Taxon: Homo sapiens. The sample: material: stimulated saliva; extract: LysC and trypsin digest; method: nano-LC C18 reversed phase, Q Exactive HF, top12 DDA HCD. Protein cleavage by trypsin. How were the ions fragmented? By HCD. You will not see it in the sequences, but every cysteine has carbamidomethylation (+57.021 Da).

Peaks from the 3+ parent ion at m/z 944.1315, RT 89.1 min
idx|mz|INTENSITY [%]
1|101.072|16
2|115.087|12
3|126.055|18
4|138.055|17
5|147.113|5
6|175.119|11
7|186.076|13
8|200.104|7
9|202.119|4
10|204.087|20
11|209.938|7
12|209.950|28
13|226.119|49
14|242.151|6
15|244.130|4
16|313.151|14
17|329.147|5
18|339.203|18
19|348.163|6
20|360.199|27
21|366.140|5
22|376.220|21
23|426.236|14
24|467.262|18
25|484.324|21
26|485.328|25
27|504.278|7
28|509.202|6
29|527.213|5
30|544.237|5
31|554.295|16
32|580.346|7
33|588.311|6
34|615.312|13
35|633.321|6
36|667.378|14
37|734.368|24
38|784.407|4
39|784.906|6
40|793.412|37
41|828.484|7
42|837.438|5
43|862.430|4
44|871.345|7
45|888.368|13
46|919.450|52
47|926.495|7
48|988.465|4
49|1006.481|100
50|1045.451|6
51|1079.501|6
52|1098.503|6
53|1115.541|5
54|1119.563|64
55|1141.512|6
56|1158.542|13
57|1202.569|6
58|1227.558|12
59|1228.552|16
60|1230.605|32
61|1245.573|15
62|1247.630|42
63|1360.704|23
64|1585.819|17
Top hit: QAESQSQER[Deamidated]ISPQIQLSGQTEQTQK
Match confidence: 0.75
Close rivals: QAESQSQ[Deamidated]ERISPQIQLSGQTEQTQK - 0.20
Species: Homo sapiens
Peak identities for the first candidate: 147.113 y1 +K, 376.220 y3 +TQ, 504.278 y4 +Q, 633.321 y5 +E, 734.368 y6 +T, 862.430 y7 +Q, 919.450 y8 +G, 1006.481 y9 +S, 1119.563 y10 +L, 1247.630 y11 +Q, 1360.704 y12 +I, 1585.819 y14 +PQ, 793.412 y14++, 200.104 b2 +QA, 329.147 b3 +E, 544.237 b5 +SQ, 888.368 b8 +SQE, 1045.451 b9 +R[Deamidated], 1158.542 b10 +I, 1245.573 b11 +S, 244.130 y4-NH3++, 615.312 y5-H2O, 988.465 y9-H2O, 1230.605 y11-NH3, 784.407 y14-H2O++, 784.906 y14-NH3++, 527.213 b5-NH3, 871.345 b8-NH3, 1141.512 b10-NH3, 1227.558 b11-H2O, 1228.552 b11-NH3, 101.072 a1, 226.119 internal-PQ, 242.151 internal-QI, 313.151 internal-SPQ, 339.203 internal-PQI, 426.236 internal-ISPQ, 467.262 internal-PQIQ, 580.346 internal-PQIQL, 667.378 internal-PQIQLS